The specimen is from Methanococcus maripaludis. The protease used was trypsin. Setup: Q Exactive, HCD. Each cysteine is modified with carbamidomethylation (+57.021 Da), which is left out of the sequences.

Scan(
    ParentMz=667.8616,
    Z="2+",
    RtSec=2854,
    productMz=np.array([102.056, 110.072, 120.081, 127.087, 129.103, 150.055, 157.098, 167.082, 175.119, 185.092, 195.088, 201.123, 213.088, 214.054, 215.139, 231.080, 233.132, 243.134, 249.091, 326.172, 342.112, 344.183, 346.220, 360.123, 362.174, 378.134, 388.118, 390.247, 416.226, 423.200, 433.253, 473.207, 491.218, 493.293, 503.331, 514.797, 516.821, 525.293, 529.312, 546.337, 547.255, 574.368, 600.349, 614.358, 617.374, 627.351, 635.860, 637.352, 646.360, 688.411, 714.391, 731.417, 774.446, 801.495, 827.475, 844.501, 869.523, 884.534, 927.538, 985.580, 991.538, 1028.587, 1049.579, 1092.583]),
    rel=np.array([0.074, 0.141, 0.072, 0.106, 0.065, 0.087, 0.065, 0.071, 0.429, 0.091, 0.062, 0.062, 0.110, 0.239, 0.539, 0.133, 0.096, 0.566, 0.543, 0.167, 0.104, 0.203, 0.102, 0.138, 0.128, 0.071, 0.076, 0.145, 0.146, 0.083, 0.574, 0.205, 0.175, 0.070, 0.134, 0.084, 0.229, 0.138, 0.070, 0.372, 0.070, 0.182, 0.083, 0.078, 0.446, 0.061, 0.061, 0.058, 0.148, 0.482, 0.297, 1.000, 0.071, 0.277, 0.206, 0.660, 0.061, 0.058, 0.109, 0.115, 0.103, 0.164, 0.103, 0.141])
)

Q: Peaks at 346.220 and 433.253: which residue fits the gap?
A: The observed gap, 87.033, agrees with the residue mass of serine (S), 87.032.

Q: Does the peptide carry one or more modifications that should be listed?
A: Yes, it bears oxidation on M4 and carbamylation on K10.

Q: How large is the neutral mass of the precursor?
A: From (m/z − 1.00728) × 2 we get 1333.709 Da.

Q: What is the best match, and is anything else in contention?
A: LETM(ox)INAISK(carb)R, 90%

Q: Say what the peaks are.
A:
y1: 175.119
y2: 346.220
y3: 433.253
y4: 546.337
y5: 617.374
y6: 731.417
y7: 844.501
y8: 991.538
y9: 1092.583
b2: 243.134
b3: 344.183
b4: 491.218
y3-NH3: 416.226
y4-NH3: 529.312
y5-NH3: 600.349
y6-NH3: 714.391
y7-NH3: 827.475
y8-CH4SO: 927.538
y9-CH4SO: 1028.587
b3-H2O: 326.172
b4-H2O: 473.207
a2: 215.139
parent-CH4SO^2+: 635.860
IS internal: 201.123
TM(ox)-H2O internal: 231.080
TM(ox) internal: 249.091
ETM(ox)-H2O internal: 360.123
TM(ox)I internal: 362.174
ETM(ox) internal: 378.134
immonium E: 102.056